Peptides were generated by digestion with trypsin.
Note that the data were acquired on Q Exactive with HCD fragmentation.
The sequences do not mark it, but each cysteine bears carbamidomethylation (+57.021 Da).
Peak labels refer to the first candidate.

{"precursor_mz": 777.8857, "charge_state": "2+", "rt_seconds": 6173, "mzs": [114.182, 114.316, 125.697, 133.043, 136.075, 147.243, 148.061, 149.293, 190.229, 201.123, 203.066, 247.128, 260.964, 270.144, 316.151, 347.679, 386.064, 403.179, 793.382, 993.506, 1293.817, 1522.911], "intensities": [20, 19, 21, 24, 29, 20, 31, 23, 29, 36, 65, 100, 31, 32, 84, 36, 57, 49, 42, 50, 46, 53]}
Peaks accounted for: y1 +E = 148.061; y2 +V = 247.128; b2 +SD = 203.066; b3 +L = 316.151; b4 +S = 403.179
Proposed sequence: SDLSADINEHLIVE - 90%
Monoisotopic mass: 1553.7573 Da; Bond coverage: 5 of 13; Observed mass: 1553.757 Da; Peptide ends: one end was not made by the enzyme